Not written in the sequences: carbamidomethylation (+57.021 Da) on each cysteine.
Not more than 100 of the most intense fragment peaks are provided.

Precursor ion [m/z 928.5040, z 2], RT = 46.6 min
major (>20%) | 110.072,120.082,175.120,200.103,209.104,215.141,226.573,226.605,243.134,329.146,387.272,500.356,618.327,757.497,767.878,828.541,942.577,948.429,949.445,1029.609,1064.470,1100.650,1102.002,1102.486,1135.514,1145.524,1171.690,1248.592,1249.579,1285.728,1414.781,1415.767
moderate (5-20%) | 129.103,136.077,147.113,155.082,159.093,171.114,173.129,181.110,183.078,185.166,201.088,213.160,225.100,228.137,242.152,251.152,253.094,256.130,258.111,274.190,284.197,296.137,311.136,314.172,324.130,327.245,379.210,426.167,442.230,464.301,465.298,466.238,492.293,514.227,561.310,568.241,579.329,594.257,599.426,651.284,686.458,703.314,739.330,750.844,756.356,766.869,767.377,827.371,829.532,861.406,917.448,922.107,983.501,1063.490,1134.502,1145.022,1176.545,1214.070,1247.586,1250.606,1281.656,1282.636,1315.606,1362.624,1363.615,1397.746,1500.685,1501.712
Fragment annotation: y1 = 175.12, y2 = 274.19, y3 = 387.27, y4 = 500.36, y5 = 599.43, y6 = 686.46, y7 = 757.50, y8 = 828.54, y9 = 942.58, y10 = 1029.61, y11 = 1100.65, y12 = 1171.69, y13 = 1285.73, y14 = 1414.78, b2 = 243.13, b3 = 314.17, b4 = 442.23, b7 = 756.36, y14-NH3 = 1397.75, b7-NH3 = 739.33, a2 = 215.14, int(EAQ-H2O) = 311.14, int(EAQ) = 329.15
Sequence: IEAQENAASNAASVILVR (prob. 99%)
PTMs: none; Matched intensity: 39%; Backbone bonds with an ion: 16 of 17; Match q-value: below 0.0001

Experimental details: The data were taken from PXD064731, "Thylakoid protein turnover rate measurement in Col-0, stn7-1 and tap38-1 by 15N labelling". Sample: Arabidopsis thaliana. Sample conditions: strain: Col-0; genotype: wild type; treatment: 15N metabolic labelling. Peptides were generated by digestion with trypsin. Instrument and fragmentation method: Orbitrap Exploris 240, HCD.